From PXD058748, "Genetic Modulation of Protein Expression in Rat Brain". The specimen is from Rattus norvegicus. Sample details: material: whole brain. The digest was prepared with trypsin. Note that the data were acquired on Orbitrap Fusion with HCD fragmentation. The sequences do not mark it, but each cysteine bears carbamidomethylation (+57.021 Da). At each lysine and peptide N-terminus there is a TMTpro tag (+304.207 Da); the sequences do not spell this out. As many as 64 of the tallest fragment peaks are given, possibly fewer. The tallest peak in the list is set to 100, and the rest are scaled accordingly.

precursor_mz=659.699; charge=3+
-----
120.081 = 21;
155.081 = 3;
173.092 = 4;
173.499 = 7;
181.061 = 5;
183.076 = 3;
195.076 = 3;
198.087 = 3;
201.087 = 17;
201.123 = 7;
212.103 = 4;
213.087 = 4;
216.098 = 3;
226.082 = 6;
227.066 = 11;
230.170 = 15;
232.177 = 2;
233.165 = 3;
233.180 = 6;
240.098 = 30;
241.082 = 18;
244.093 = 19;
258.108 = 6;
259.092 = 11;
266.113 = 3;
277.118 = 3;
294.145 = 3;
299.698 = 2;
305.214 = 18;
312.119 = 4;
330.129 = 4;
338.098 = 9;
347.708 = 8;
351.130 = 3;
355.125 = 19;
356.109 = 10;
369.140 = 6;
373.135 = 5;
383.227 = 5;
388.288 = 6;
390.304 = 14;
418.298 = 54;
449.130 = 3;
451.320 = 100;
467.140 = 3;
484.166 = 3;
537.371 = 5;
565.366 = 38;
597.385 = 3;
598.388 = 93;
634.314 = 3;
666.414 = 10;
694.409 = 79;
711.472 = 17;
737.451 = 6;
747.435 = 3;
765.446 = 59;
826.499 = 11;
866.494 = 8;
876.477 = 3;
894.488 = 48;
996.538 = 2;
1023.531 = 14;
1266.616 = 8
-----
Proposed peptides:
- LFEAEEQDLFK: secure
Chemical formula: C79[13C]14H143N15[15N]4O27
Calculated mass: 1976.0752 Da
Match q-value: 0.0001
Measured neutral mass: 1976.075 Da
Order not fixed by the main ion series: none
Fragment ions: 120.081 Imm-F | 173.092 internal-EA-CO | 183.076 internal-EA-H2O | 201.087 internal-EA | 216.098 internal-QD-CO | 240.098 internal-EQ-H2O | 241.082 internal-EE-H2O | 244.093 internal-QD | 258.108 internal-EQ | 259.092 internal-EE | 277.118 internal-FE | 299.698 y2++ | 305.214 cleaved tag | 312.119 internal-EAE-H2O | 330.129 internal-EAE | 355.125 internal-EQD-H2O | 373.135 internal-EQD | 390.304 a1 | 418.298 b1 | 451.320 y1 | 537.371 a2 | 565.366 b2 | 598.388 y2 | 666.414 a3 | 694.409 b3 | 711.472 y3 | 737.451 a4 | 747.435 b4-H2O | 765.446 b4 | 826.499 y4 | 866.494 a5 | 876.477 b5-H2O | 894.488 b5 | 1023.531 b6 | 1266.616 b8